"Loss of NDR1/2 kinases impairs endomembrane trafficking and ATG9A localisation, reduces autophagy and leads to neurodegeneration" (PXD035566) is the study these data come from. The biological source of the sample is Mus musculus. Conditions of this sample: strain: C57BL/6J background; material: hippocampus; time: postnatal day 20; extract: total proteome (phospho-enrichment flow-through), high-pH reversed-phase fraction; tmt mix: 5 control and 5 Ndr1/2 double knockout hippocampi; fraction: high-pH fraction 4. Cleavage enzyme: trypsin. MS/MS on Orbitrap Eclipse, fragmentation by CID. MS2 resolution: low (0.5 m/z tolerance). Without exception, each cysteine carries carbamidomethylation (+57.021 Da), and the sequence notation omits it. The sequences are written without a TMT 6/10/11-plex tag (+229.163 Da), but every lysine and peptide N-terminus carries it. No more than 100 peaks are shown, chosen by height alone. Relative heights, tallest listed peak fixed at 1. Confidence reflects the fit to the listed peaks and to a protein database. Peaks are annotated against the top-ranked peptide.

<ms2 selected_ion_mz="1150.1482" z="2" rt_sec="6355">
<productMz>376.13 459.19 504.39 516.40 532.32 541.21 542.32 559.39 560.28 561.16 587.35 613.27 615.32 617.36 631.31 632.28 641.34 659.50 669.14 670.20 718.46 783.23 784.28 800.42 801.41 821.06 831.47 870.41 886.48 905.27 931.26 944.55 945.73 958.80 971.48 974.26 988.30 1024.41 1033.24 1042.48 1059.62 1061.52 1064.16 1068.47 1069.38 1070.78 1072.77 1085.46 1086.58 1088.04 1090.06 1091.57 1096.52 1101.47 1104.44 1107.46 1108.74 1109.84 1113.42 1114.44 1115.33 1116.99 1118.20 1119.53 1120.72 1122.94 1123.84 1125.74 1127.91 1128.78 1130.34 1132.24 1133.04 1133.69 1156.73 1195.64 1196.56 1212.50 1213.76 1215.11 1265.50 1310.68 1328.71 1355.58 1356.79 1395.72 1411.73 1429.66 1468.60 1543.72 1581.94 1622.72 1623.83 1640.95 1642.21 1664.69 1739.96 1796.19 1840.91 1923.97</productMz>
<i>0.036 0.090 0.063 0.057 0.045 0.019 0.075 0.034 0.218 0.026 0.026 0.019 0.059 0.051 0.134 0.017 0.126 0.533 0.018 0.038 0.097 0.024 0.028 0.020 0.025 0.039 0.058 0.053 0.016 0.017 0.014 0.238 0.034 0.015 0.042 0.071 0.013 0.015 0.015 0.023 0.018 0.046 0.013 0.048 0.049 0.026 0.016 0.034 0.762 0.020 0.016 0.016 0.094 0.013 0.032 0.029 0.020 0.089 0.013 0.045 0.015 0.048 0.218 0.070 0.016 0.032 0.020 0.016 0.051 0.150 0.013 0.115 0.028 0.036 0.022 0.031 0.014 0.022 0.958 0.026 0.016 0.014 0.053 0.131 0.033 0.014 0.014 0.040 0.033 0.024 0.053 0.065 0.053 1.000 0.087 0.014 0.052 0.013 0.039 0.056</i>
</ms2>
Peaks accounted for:
| m/z | ion |
|---|---|
| 1640.95 | y13 |
| 1213.76 | y9 |
| 1086.58 | b8 |
| 659.50 | b4 |
| 944.55 | y6 |
| 560.28 | b3 |
| 631.31 | a4 |
| 1355.58 | b11 |
| 641.34 | b4-H2O |
| 718.46 | y4 |
| 459.19 | b2 |
| 542.32 | b3-H2O |
| 504.39 | y2 |
| 831.47 | y5 |
| 1923.97 | b16 |
| 1328.71 | y10 |
| 1581.94 | b13 |
| 870.41 | b6 |
| 1739.96 | y14 |
| 617.36 | y3 |
| 1069.38 | b8-NH3 |
| 1068.47 | b8-H2O |
| 532.32 | a3 |
| 971.48 | b7 |
| 1429.66 | y11 |
| 1840.91 | y15 |
| 821.06 | y13^2 |
| 376.13 | y1 |
| 945.73 | y6+i |
| 1468.60 | b12 |
| 1195.64 | y9-H2O |
| 561.16 | b3+i |
| 1543.72 | y12 |
| 1156.73 | y8 |
| 1059.62 | y7 |
| 1196.56 | y9-H2O+i |
Putative IDs: {"TQTVPNTDGPDLLTLQK": "99%"}
Chemical formula: C95[13C]8H173N23[15N]2O33
Theoretical neutral mass: 2298.2837 Da
Precursor error: -0.8 ppm
Share of listed intensity explained: 70%
Bond coverage: 15 of 16
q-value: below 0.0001
Organism: Mus musculus
Neutral mass: 2298.282 Da